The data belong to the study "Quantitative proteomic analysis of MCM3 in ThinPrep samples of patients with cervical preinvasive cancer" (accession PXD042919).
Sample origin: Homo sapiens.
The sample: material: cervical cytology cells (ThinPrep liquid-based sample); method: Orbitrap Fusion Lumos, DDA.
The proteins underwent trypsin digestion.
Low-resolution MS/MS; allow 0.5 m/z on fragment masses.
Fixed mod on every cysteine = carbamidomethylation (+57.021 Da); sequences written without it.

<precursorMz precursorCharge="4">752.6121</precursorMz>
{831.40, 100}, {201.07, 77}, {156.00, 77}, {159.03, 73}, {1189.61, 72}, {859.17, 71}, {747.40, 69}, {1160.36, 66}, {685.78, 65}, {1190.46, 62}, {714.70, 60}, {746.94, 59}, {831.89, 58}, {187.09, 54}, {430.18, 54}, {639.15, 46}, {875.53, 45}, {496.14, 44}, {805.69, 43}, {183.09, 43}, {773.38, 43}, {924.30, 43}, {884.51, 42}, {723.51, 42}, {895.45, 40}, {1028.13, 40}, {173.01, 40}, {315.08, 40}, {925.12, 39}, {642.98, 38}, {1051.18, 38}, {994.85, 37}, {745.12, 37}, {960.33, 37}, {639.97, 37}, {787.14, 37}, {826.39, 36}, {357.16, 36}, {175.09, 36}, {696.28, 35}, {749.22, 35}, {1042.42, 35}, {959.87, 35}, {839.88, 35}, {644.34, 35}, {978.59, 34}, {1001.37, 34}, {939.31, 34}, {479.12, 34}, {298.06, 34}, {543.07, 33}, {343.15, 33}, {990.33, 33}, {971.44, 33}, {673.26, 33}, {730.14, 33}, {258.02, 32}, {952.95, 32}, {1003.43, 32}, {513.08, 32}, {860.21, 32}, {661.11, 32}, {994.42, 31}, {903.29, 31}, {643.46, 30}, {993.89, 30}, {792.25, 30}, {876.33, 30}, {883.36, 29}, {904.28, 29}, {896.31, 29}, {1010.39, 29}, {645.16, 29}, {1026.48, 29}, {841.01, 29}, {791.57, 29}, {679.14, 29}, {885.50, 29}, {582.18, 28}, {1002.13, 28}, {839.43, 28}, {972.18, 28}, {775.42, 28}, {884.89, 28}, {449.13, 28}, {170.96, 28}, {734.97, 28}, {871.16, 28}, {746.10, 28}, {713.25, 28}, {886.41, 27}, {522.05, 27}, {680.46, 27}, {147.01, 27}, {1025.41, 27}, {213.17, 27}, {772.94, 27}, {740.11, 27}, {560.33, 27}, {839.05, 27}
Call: QQRAEMDMVAWGVDLASVEQHINSHR
How sure: 99%
Lower-ranked matches: none in contention
Modifications: none
Chemical formula: C126H199N41O41S2
Intensity explained: 10%
Bonds covered: 7 of 25
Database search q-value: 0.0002
Organism: Homo sapiens
Observed mass: 3006.419 Da
Ion assignments: 159.03 imm(W) | 175.09 y1 | 513.08 y4 | 560.33 y9^2 | 831.40 y15^2 | 960.33 y17^2 | 990.33 b8 | 994.85 b18^2